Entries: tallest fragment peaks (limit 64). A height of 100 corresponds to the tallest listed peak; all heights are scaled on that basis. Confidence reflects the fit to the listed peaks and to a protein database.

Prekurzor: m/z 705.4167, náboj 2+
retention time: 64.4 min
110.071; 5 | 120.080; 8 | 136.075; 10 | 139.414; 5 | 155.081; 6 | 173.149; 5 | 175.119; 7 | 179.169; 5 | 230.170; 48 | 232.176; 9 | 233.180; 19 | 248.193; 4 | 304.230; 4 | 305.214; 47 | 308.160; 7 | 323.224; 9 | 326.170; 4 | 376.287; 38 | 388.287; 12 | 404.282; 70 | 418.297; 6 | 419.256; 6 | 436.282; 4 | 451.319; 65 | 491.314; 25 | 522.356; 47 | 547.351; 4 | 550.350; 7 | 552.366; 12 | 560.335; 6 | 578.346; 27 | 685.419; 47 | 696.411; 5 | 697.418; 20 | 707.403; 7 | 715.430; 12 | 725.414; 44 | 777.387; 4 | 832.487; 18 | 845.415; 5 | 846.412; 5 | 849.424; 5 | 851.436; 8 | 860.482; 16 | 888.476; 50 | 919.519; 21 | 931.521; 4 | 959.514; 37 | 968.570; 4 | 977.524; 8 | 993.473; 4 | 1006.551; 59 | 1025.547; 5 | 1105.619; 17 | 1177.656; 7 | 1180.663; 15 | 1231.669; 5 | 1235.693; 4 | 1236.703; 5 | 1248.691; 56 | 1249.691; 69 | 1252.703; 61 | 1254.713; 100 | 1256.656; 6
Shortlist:
1) [+304.2071]-VSSFYAK[+304.2071] [0.99]
Chemical formula: C54[13C]14H106N10[15N]4O17
Monoisotopic mass: 1408.8211 Da
Precursor mass error: -1.6 ppm
Intensity explained: 54%
Cleavages seen: 6 of 6
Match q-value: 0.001
Protein: Apolipoprotein B-100 (APOB, P04114)
Position in protein: 1492-1498
Neutral mass: 1408.819 Da
Residues the ladder does not order: none
Explained peaks: 451.319 -> y1, 522.356 -> y2, 685.419 -> y3, 832.487 -> y4, 919.519 -> y5, 1006.551 -> y6, 404.282 -> b1, 491.314 -> b2, 578.346 -> b3, 725.414 -> b4, 888.476 -> b5, 959.514 -> b6, 560.335 -> b3-18, 707.403 -> b4-18, 376.287 -> a1, 550.350 -> a3, 697.418 -> a4, 860.482 -> a5, 931.521 -> a6, 696.411 -> precursor-18^2, 120.080 -> Imm-F, 136.075 -> Imm-Y, 305.214 -> tag ion

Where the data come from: organism=Homo sapiens. Cleavage enzyme: trypsin. How were the spectra acquired? On Orbitrap Exploris 480, using HCD.